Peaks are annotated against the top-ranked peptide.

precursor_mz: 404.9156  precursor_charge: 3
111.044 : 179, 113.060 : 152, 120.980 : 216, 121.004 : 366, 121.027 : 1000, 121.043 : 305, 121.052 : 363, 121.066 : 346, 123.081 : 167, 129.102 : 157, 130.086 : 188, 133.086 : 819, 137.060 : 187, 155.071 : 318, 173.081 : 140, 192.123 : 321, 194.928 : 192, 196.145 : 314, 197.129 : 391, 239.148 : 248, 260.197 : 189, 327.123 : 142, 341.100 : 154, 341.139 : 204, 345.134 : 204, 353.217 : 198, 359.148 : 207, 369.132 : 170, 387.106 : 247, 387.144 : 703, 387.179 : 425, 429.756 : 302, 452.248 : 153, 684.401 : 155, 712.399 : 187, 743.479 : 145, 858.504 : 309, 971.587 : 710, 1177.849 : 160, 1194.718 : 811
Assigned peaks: y2 +LK = 260.197 | y6 = 743.479 | y7 +D = 858.504 | y7 2+ = 429.756 | y8 +L = 971.587 | y1-H2O = 129.102 | y1-NH3 = 130.086 | b4-H2O = 452.248
Best match: QILDVVRELK 0.90
Elemental formula: C54H97N15O16
Theoretical neutral mass: 1211.7238 Da
Matched intensity: 18%
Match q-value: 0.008

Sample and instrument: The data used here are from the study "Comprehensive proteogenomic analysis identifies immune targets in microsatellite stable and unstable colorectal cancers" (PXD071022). Sample origin: Homo sapiens. Sample conditions: material: primary tumor tissue (colon); clinical group: colorectal adenocarcinoma; extract: HLA class I peptides (W6/32 immunoprecipitation). Prep note: protease digestion skipped. The data come from Orbitrap Ascend.